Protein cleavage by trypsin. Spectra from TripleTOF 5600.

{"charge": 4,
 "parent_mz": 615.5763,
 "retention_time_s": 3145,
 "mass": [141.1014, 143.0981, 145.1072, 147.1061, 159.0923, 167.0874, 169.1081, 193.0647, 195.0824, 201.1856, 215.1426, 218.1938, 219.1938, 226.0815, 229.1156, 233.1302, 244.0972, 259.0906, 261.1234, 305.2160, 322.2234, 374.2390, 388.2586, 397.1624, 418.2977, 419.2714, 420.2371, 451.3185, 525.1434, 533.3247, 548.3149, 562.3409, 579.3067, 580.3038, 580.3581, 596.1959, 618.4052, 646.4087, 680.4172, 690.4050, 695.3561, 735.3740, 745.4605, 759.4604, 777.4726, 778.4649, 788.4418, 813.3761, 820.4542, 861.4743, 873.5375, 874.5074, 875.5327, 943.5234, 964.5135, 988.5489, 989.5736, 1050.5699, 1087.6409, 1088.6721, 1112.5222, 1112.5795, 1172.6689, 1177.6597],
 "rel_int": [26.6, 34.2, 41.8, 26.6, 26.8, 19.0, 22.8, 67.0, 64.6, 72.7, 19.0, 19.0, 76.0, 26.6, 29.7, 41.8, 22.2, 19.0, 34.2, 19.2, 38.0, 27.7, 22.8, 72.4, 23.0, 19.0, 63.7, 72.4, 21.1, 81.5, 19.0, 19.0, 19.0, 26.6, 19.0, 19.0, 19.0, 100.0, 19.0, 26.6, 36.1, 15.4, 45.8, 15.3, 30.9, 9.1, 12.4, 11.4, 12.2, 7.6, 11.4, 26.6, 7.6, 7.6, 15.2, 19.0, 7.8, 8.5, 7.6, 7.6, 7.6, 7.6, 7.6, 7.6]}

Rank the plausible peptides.
(itraq8)-DLLVENVPYC(mmts)DAPTQK(itraq8)
Reliability: confident

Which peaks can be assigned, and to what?
420.2371 is b1+ | 451.3185 is y1+ | 525.1434 is int. PYC(mmts)D | 533.3247 is b2+ | 562.3409 is y2-NH3+ | 618.4052 is a3+ | 646.4087 is b3+ | 680.4172 is y3+ | 745.4605 is b4+ | 759.4604 is y4-H2O+ | 777.4726 is y4+ | 874.5074 is b5+ | 988.5489 is b6+ | 1087.6409 is b7+ | 1112.5222 is y7+